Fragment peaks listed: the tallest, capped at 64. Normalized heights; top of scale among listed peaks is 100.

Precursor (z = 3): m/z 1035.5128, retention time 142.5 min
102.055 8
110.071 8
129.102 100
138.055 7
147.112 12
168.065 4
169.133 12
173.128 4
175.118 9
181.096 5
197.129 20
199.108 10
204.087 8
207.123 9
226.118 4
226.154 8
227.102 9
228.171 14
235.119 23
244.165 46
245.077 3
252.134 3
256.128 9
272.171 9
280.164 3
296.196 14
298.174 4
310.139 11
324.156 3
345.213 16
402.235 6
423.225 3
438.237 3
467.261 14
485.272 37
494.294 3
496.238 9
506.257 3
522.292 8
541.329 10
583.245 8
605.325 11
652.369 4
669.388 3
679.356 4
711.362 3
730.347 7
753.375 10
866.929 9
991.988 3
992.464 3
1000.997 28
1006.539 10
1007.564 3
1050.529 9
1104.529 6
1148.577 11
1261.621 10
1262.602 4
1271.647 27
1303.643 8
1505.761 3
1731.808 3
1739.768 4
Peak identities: 147.112 [y1], 244.165 [y2], 345.213 [y3], 541.329 [y5], 669.388 [y6], 1271.647 [y12], 1505.761 [y14], 753.375 [y14^2], 1000.997 [y19^2], 1050.529 [y20^2], 1148.577 [y22^2], 1261.621 [y24^2], 402.235 [b4], 583.245 [b5], 1104.529 [b10], 129.102 [y1-H2O], 226.154 [y2-H2O], 652.369 [y6-NH3], 991.988 [y19-H2O^2], 256.128 [b3-H2O], 485.272 [b5-H3PO4], 711.362 [b7-H3PO4], 1006.539 [b10-H3PO4], 169.133 [internal-PV-CO], 181.096 [internal-PT-H2O], 197.129 [internal-PV], 199.108 [internal-PT], 207.123 [internal-PH-CO], 226.118 [internal-QP], 227.102 [internal-PE], 228.171 [internal-VK], 235.119 [internal-PH], 280.164 [internal-VPT-H2O], 296.196 [internal-PVV], 298.174 [internal-VPT], 324.156 [internal-PEP], 423.225 [internal-PEPV], 494.294 [internal-PVVPT], 496.238 [internal-PTAPE], 522.292 [internal-PEPVV], 102.055 [immonium E], 110.071 [immonium H]
Possible sequences:
1. SSVKT(ph)PEPVVPTAPEPHPTTSTDQPVTPK (about even)
2. S(ph)SVKTPEPVVPTAPEPHPTTSTDQPVTPK (less likely)
3. SS(ph)VKTPEPVVPTAPEPHPTTSTDQPVTPK (less likely)
Source protein: Mediator of DNA damage checkpoint protein 1 (MDC1, Q14676)
Position in protein: 1604-1632
Protein's organism: Homo sapiens
Measured neutral mass: 3103.517 Da

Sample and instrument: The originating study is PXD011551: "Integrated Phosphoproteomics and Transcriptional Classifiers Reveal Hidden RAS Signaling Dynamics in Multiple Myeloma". The sample was sourced from Homo sapiens. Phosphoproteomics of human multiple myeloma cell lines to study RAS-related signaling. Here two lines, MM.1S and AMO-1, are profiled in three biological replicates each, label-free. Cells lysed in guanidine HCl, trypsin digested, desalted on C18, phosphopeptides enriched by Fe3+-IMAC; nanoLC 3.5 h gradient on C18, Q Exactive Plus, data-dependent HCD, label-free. Experimental condition: health: multiple myeloma; strain: AMO-1; extract: phosphopeptide enrichment (Fe3+-IMAC). Protease used: trypsin. Spectra were acquired by HCD fragmentation; the instrument was Q Exactive Plus.